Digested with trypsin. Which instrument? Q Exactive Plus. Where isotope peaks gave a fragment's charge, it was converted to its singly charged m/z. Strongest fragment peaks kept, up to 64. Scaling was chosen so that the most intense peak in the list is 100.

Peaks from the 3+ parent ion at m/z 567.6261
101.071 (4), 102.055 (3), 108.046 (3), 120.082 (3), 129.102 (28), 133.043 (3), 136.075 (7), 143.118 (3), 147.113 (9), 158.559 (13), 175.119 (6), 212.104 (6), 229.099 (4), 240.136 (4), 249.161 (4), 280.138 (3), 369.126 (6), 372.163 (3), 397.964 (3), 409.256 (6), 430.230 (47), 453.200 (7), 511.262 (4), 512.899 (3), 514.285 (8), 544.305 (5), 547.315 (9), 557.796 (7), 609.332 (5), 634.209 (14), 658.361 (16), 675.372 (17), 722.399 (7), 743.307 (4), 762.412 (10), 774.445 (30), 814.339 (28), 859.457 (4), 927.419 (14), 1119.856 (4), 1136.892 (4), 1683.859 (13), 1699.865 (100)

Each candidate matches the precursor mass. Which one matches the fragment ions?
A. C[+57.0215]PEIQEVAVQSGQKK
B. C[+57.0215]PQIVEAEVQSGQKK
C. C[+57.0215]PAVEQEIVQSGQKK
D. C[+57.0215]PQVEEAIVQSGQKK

(D)

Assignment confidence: confident, 99%
Annotated peaks:
- 147.113: y1
- 547.315: y5
- 675.372: y6
- 774.445: y7
- 544.305: y10++
- 658.361: y12++
- 722.399: y13++
- 514.285: y14+++
- 743.307: b6
- 814.339: b7
- 927.419: b8
- 129.102: y1-H2O
- 762.412: y14-NH3++
- 369.126: b3-NH3
- 133.043: a1
- 101.071: Imm-Q
- 102.055: Imm-E